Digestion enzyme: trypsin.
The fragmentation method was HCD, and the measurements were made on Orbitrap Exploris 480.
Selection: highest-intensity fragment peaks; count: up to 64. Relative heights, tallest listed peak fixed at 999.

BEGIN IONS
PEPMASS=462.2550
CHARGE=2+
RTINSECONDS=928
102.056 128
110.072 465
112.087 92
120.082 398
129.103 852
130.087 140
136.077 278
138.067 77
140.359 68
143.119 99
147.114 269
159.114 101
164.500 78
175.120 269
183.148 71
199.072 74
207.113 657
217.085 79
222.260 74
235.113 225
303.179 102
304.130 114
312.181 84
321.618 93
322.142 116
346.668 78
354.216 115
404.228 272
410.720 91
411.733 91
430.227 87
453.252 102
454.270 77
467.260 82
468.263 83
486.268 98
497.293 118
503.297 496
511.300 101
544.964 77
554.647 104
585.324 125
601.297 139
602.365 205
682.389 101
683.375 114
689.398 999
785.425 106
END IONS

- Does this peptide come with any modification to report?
  No modification to report.

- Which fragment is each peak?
  175.120 is y1 | 303.179 is y3 | 404.228 is y4 | 503.297 is y5 | 602.365 is y6 | 689.398 is y7 | 322.142 is b3 | 486.268 is y5-NH3 | 304.130 is b3-H2O | 207.113 is a2 | 453.252 is prec-H2O(2+) | 112.087 is imm R-NH3 | 120.082 is imm F

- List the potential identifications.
  SFSVVTGAR (99%)

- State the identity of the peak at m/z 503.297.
  The signal at m/z 503.297 is annotated y5: the last 5 residues (VTGAR), charge 1+.

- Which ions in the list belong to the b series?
  b3.

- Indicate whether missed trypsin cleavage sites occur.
  No missed cleavages.